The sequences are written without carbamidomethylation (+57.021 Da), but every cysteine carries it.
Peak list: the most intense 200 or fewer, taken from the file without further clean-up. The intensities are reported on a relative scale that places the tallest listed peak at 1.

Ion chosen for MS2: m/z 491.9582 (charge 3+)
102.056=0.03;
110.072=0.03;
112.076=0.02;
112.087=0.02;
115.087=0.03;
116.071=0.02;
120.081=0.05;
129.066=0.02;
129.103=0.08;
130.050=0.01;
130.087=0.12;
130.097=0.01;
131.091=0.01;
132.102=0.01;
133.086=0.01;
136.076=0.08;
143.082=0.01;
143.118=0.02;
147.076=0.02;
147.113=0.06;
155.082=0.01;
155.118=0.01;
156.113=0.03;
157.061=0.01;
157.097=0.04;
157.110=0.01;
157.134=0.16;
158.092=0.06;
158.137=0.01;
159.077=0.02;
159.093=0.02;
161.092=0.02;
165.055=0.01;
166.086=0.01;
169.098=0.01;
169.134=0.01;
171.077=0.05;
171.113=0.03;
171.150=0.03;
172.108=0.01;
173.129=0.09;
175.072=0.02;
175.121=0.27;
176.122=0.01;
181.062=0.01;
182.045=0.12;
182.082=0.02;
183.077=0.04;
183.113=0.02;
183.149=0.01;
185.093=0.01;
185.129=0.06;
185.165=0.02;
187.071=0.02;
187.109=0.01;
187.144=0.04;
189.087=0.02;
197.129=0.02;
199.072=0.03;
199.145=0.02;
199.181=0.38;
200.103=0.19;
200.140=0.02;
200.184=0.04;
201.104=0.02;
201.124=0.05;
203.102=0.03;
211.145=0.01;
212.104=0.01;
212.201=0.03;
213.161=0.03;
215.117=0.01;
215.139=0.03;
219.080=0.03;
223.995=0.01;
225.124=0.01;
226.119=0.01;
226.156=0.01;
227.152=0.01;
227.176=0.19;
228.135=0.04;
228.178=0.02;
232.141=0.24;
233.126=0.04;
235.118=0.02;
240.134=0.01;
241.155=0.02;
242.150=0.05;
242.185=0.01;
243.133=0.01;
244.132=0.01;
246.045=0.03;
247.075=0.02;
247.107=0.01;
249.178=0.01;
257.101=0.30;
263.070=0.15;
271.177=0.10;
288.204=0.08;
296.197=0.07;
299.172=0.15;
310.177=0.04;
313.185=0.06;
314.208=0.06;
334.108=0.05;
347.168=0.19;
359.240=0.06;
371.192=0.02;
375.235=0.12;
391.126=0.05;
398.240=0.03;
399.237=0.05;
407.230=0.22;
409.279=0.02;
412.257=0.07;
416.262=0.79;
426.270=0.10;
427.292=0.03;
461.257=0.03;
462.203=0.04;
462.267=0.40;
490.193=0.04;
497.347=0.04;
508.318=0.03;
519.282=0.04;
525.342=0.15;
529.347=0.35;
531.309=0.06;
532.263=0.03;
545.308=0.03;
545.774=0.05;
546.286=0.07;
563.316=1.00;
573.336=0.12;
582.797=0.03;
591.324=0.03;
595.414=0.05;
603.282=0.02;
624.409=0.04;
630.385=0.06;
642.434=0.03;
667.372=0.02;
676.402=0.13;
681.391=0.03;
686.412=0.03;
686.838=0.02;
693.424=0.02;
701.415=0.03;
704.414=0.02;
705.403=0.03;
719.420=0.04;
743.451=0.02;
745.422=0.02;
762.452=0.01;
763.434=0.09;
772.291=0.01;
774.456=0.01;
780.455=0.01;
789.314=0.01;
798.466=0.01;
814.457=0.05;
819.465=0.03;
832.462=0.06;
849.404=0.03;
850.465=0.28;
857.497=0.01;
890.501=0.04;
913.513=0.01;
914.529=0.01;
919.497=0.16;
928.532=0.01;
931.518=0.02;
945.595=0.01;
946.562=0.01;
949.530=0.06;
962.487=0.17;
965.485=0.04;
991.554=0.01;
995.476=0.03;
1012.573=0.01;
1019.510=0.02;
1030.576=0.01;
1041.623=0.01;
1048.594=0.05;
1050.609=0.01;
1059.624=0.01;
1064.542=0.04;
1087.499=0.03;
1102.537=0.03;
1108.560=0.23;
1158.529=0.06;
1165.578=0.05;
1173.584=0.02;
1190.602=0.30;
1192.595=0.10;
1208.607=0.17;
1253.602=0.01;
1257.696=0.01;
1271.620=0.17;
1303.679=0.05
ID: LIAQVVSSITSSLR (confidence 99%)
Mods: none; Share of listed intensity explained: 35%; Cleavages seen: 11 of 13; From protein: Tubulin alpha chain (SMACR_04628, A0A8S9A4Y9); Position in protein: 231-244; Taxon: Sordaria macrospora; Measured neutral mass: 1472.853 Da
Marked peaks: imm(R-NH3) (112.09), y1-H2O (157.11), y1-NH3 (158.09), y1 (175.12), y1 isotope (176.12), a2 (199.18), a2 isotope (200.18), b2 (227.18), b2 isotope (228.18), y2-NH3 (271.18), y2 (288.20), internal-AQV (299.17), internal-IAQ (313.19), y3 (375.24), internal-AQVV (398.24), internal-IAQV (412.26), b4 (426.27), y4 (462.27), a5 (497.35), b5-NH3 (508.32), b5 (525.34), y5-H2O (545.31), y5-NH3 (546.29), y5 (563.32), b6 (624.41), y6 (676.40), b7-H2O (693.42), y7-H2O (745.42), y7 (763.43), b8-H2O (780.46), b8 (798.47), y8-H2O (832.46), y8 (850.47), y9-H2O (931.52), y9 (949.53), y10-H2O (1030.58), y10 (1048.59)

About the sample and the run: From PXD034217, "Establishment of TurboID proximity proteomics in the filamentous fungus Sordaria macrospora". The biological material was derived from Sordaria macrospora. Experimental condition: material: mycelium; medium: Sordaria Westergaard's medium with 50 nM biotin and 40 mg/L arginine; time: 4 days growth; treatment: biotin boost 10 µM, 30 min; extract: biotin affinity purification (Strep-Tactin). The proteins were cleaved with trypsin. Mass spectrometer used: Q Exactive HF. Where isotope peaks gave a fragment's charge, it was converted to its singly charged m/z.